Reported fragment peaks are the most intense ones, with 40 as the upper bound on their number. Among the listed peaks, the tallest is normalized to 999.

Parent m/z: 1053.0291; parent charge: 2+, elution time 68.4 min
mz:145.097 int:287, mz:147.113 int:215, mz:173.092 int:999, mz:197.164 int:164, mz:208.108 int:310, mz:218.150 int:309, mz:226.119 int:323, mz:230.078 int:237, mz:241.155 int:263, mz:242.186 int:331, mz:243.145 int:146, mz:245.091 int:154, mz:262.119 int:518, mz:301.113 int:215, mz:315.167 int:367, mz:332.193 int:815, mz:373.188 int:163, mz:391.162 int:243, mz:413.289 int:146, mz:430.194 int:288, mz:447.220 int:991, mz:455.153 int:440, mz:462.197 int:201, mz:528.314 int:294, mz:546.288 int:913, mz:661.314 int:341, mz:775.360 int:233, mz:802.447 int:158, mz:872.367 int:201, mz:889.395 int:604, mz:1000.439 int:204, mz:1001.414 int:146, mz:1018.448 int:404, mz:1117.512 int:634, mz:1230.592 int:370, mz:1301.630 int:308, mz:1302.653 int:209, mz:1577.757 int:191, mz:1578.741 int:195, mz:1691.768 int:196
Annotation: 147.113 = y1; 218.150 = y2; 332.193 = y3; 447.220 = y4; 546.288 = y5; 661.314 = y6; 775.360 = y7; 889.395 = y8; 1018.448 = y9; 1117.512 = y10; 1230.592 = y11; 1301.630 = y12; 1577.757 = y14; 173.092 = b2; 528.314 = b5; 315.167 = y3-NH3; 430.194 = y4-NH3; 872.367 = y8-NH3; 1000.439 = y9-H2O; 1001.414 = y9-NH3; 145.097 = a2; 230.078 = int. ND; 242.186 = int. IK; 243.145 = int. KN; 262.119 = int. NF; 301.113 = int. DNA; 391.162 = int. NFE; 462.197 = int. NFEA
Plausible peptides:
1. TAIKNFEALVENNDVDNAK, probability 0.99
Mods: none; Molecular formula: C90H145N25O33; Mass error: -0.0 ppm; Explained intensity: 80%; Bond coverage: 14 of 18; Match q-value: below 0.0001; From protein: Small ribosomal subunit protein bS20 (rpsT, A0A0B6AMC6); Location: 30-48; Observed mass: 2104.044 Da

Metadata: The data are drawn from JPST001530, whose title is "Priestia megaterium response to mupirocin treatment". The origin of the sample is Priestia megaterium NBRC 15308 = ATCC 14581. Proteomic analysis of Priestia megaterium cells on a Q Exactive mass spectrometer. Sample conditions: strain: NBRC 15308 (ATCC 14581). Digestion protease: trypsin. Acquisition instrument: Q Exactive.